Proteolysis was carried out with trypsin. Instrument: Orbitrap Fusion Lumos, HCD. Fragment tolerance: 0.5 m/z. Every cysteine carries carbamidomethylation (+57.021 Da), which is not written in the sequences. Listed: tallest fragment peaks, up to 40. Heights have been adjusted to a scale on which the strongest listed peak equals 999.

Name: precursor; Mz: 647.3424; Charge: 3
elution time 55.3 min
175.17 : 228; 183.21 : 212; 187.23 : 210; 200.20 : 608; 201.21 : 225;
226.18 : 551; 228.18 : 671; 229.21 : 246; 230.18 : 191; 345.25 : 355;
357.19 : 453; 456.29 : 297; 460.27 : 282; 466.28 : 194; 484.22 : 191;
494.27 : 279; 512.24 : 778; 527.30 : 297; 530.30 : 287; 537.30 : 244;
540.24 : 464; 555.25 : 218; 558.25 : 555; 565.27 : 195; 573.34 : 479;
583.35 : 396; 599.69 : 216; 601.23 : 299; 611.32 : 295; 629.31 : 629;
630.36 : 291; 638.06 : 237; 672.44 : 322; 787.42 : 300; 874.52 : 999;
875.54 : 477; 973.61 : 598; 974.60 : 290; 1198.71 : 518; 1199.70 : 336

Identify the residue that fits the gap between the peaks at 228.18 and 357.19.
The match is glutamate (E): gap 129.01, residue mass 129.04.

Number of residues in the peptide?
Residue count: 18.

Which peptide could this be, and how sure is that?
NLEVASQPQVSDVLDVAR (prob. 99%)

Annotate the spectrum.
175.17 y1
200.20 a2
228.18 b2
345.25 y3
357.19 b3
456.29 b4
460.27 y4
484.22 b9++
527.30 b5
573.34 y5
599.69 y11++
672.44 y6
787.42 y7
874.52 y8
875.54 y8 iso1
973.61 y9
974.60 y9 iso1
1198.71 y11
1199.70 y11 iso1

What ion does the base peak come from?
m/z: 874.52 | Ion: y8 | Description: the last 8 residues (SDVLDVAR), charge 1+

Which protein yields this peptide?
Pyruvate dehydrogenase E1 component subunit beta (Tb03.30P12.440, Q57ZD2), residues 327 to 344.

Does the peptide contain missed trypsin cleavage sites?
Zero missed sites.